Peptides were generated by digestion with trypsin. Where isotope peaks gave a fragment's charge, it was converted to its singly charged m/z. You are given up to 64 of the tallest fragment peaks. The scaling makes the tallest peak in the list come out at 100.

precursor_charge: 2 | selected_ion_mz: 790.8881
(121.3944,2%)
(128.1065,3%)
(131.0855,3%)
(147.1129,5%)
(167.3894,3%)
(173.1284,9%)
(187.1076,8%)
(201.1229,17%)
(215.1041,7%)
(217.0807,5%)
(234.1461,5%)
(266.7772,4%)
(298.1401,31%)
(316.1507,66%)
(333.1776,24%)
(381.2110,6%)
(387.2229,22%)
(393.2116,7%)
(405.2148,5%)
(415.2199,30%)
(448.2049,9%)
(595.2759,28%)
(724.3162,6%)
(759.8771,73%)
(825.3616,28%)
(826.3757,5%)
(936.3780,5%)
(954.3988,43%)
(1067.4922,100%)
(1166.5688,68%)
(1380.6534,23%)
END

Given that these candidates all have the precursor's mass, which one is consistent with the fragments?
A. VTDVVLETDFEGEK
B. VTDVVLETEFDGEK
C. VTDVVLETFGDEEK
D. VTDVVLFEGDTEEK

VTDVVLETEFDGEK (B). The b and y ions that match come to 11 for A, 13 for B, 10 for C and 8 for D.

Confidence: 99%
Matched peaks:
147.1129,y1
173.1284,a2
187.1076,internal DV-CO
201.1229,b2
215.1041,internal DV
217.0807,internal TD
298.1401,b3-H2O
316.1507,b3
333.1776,y3
387.2229,a4
415.2199,b4
448.2049,y4
595.2759,y5
724.3162,y6
825.3616,y7
954.3988,y8
1067.4922,y9
1166.5688,y10
1380.6534,y12